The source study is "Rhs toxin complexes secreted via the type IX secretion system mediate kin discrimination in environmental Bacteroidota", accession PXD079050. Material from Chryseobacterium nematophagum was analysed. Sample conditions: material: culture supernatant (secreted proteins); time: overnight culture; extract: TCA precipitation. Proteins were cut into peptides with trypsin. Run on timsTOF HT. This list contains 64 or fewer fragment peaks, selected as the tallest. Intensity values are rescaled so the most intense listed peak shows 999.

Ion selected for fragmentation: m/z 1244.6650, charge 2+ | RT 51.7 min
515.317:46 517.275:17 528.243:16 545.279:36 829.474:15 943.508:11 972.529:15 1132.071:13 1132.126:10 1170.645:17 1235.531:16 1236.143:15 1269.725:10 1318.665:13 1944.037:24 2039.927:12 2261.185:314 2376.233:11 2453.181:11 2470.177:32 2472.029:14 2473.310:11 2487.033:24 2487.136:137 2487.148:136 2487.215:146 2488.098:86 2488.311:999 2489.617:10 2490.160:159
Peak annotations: y5 515.32, a5 517.28, b5-NH3 528.24, b5 545.28, y8 829.47, y9 943.51, y18++ 972.53, y11 1170.65, precursor-NH3++ 1236.14, y12 1269.73, b12 1318.67, y18 1944.04, y21 2261.19, precursor 2488.31
ID: INPGYPIEYTAVNINSNLPATVK [high, 90%]
Elemental formula: C113H178N28O35
Theoretical neutral mass: 2487.3009 Da
Error: +5.8 ppm
Share of listed intensity explained: 65%
Bonds covered: 7 of 22
Precursor neutral mass: 2487.315 Da
Order not shown by the fragments: I1-N2, P3-Y5, P6-A11, N13-I14, S16-L18, P19-K23